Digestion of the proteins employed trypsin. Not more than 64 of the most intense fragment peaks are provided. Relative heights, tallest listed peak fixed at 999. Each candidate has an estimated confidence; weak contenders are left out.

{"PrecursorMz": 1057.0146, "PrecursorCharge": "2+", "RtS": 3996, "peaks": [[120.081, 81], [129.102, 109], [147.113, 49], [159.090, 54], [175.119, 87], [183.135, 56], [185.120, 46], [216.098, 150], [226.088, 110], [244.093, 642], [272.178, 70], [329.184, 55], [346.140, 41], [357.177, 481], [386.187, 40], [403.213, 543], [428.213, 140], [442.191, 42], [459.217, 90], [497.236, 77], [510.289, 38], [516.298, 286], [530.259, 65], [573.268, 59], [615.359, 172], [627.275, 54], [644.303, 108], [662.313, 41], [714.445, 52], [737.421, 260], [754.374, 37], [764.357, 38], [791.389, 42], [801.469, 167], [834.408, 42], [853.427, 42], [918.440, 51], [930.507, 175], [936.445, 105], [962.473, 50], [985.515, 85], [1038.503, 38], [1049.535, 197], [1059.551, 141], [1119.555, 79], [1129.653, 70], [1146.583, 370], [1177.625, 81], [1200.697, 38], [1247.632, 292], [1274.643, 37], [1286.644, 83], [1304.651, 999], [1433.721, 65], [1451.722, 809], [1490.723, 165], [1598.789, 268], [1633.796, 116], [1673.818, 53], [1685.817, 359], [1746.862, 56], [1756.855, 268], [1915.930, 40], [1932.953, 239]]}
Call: NEIASFFGTSEESVVLPMR [99%]
PTMs: none; Formula: C93H145N23O31S; Precursor error: -2.4 ppm; Intensity explained: 71%; Bond coverage: 15 of 18; Residues whose order the peaks leave open: N1-E2, S13-V14, P17-M18
Fragment assignments: Imm-F 120.081; y1 175.119; a2 216.098; b2 244.093; a3 329.184; b3 357.177; y3-NH3 386.187; y3 403.213; b4 428.213; b5-H2O 497.236; y4 516.298; y5 615.359; b6-H2O 644.303; b6 662.313; y14-NH3²⁺ 791.389; y7 801.469; y15-H2O²⁺ 834.408; y8 930.507; y9 1059.551; y10 1146.583; y11 1247.632; y12-H2O 1286.644; y12 1304.651; y13-H2O 1433.721; y13 1451.722; y14 1598.789; y15 1685.817; y16 1756.855